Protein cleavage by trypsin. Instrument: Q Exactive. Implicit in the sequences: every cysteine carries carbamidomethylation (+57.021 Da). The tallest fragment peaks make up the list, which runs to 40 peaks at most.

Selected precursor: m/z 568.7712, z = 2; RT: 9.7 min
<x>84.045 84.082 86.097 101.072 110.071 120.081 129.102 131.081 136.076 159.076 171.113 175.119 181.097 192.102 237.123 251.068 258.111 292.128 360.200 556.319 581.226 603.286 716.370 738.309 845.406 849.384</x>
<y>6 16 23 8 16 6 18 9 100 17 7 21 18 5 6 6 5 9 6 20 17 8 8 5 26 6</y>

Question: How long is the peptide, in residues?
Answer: A total of 9 residues.

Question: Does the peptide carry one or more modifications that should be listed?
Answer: None to report.

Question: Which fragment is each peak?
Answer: 84.045 is immonium E-H2O; 86.097 is immonium L/I; 101.072 is immonium Q; 136.076 is immonium Y; 175.119 is y1+; 258.111 is int QE; 292.128 is b2+; 360.200 is y3+; 603.286 is y5+; 716.370 is y6+; 845.406 is y7+

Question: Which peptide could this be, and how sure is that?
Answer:
1. YQELNEANR | near certain

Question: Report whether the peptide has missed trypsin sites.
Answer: No missed cleavages.

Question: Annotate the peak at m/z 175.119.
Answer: m/z 175.119: y1+, the last residue (R), charge 1+.